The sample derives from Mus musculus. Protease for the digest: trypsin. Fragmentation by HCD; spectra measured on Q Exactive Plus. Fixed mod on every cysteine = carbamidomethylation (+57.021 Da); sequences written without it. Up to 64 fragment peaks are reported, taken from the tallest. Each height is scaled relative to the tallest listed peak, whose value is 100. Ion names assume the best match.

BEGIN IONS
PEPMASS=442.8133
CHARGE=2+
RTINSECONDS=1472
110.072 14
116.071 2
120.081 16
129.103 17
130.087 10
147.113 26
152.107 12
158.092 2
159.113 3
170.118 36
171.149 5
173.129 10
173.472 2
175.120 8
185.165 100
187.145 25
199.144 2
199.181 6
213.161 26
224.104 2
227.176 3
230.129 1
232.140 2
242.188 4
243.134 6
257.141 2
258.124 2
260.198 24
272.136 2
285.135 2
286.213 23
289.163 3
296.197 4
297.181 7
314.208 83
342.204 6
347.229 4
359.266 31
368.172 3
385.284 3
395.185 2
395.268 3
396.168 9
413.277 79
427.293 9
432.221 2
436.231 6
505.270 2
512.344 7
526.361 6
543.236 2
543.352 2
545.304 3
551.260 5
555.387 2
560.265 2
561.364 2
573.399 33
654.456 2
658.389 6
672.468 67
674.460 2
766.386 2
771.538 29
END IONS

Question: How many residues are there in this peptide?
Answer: 7 residues.

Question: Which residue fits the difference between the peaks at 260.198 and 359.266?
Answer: The interval measures 99.068 and matches valine (V), residue mass 99.068.

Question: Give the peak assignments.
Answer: 147.113 (y(1) +K) | 260.198 (y(2) +L) | 359.266 (y(3) +V) | 573.399 (y(4) +K(hib)) | 672.468 (y(5) +V) | 771.538 (y(6) +V) | 213.161 (b(2) +IV) | 526.361 (b(4) +VK(hib)) | 129.103 (y(1)-H2O) | 130.087 (y(1)-NH3) | 242.188 (y(2)-H2O) | 555.387 (y(4)-H2O) | 185.165 (a(2)) | 171.149 (int. VV-CO) | 199.144 (int. VV) | 286.213 (int. VK(hib)-CO) | 314.208 (int. VK(hib)) | 413.277 (int. VVK(hib)) | 427.293 (int. K(hib)VL) | 512.344 (int. VVK(hib)V)

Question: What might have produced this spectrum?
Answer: IVVK(hib)VLK (90%)

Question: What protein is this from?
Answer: Scaffold protein ILK (Ilk, O55222), residues 217 to 223 (not unique: other genes encoding it, 1).

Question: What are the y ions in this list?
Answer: y1, y2, y3, y4, y5 and y6.

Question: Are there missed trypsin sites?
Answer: It has none.